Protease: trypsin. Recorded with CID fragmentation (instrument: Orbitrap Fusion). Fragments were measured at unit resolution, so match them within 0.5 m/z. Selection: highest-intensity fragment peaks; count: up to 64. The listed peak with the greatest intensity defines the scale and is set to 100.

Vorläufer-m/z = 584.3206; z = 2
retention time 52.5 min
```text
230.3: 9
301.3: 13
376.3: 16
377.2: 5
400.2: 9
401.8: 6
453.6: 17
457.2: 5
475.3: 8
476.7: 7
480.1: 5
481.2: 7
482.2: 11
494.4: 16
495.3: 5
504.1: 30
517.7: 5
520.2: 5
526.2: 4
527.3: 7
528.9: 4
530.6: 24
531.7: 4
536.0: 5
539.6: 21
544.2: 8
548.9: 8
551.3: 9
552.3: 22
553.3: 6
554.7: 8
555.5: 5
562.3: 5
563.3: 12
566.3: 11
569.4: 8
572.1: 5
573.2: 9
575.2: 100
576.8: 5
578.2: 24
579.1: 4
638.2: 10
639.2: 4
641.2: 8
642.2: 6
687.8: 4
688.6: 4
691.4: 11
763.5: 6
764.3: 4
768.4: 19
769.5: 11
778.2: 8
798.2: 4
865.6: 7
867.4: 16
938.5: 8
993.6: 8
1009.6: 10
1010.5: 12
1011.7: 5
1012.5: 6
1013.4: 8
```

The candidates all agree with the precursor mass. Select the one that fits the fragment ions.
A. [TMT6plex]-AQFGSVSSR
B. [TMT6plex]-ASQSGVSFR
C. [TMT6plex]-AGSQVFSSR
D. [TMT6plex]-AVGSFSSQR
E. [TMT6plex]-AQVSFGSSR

The answer is [TMT6plex]-AVGSFSSQR, option D. How many b and y ions match? 4 for A, 3 for B, 4 for C, 10 for D and 4 for E.

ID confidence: 0.99
Assignments: 768.4 y7, 867.4 y8, 301.3 b1, 400.2 b2, 457.2 b3, 691.4 b5, 865.6 b7, 993.6 b8, 230.3 y4-H2O^2+, 575.2 parent-H2O^2+, 769.5 y7 M+1